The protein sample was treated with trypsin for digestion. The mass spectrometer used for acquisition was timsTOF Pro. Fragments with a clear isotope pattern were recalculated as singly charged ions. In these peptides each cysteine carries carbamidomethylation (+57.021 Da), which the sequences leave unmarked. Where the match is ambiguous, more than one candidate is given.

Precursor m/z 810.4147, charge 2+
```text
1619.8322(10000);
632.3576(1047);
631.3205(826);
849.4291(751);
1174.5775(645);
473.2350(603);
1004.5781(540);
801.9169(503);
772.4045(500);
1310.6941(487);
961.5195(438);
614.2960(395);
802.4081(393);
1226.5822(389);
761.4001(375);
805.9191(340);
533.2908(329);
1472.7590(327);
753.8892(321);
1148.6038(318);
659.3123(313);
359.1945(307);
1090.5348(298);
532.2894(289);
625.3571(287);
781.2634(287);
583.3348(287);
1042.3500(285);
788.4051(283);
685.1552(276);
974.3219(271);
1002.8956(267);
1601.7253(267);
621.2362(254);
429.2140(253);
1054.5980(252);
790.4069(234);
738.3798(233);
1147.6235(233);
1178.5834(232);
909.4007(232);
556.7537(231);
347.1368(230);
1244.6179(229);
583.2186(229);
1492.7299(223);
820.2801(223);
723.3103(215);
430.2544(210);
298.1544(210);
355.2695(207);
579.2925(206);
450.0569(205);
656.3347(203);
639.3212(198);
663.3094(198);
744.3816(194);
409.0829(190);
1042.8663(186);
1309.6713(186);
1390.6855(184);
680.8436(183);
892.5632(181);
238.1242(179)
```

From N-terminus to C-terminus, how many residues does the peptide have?
A total of 12 residues.

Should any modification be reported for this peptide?
Modifications to report: none.

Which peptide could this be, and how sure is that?
  KTENWLSEWWLK: 0.99

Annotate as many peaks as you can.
{"1619.8322": "precursor", "632.3576": "y4", "631.3205": "y9 2+", "473.2350": "b4", "772.4045": "b6", "961.5195": "y7", "761.4001": "y5", "659.3123": "b5", "359.1945": "b3", "1244.6179": "y9-NH3", "744.3816": "y5-NH3", "1390.6855": "y10"}

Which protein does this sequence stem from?
Carnitine O-acetyltransferase (CRAT, P43155), residues 93 to 104.

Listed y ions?
y4, y5, y7, y9 and y10.